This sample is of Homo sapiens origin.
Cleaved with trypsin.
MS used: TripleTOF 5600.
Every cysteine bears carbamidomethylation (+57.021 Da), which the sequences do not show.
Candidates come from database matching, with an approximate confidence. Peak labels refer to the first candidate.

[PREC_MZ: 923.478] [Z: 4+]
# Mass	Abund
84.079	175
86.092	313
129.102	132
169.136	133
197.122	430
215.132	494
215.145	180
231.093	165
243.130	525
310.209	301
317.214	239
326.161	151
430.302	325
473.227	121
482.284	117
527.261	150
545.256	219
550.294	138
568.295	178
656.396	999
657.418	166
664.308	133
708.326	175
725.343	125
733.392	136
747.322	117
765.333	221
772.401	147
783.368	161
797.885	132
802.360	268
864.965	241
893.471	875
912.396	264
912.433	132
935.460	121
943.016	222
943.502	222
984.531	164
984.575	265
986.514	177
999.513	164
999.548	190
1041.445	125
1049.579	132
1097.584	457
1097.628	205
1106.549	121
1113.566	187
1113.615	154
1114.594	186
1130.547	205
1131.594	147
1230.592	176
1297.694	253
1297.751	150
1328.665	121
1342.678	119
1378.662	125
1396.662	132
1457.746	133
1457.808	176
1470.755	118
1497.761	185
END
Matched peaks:
656.396 → y6
893.471 → y17 2+
243.130 → b2
1097.584 → y21 2+
430.302 → y4
1297.694 → y12
864.965 → y16 2+
317.214 → y3
999.548 → y19 2+
568.295 → b5-H2O
984.531 → y9
772.401 → b7-H2O
1457.746 → y13
129.102 → y1-H2O
797.885 → b14 2+
1396.662 → b12
1378.662 → b12-H2O
935.460 → b8-H2O
1470.755 → y28-H2O 2+
Top candidate: ELLTEFGYKGEETPVIVGSALCALEGRDPELGLK, 0.90
Formula: C164H264N40O54S
Monoisotopic mass: 3689.8862 Da
Organism: Homo sapiens
Order not fixed by the main ion series: E1-L2, L3-E12, I16-V17, S19-L21, A23-E25, G26-D28, P29-E30, G32-K34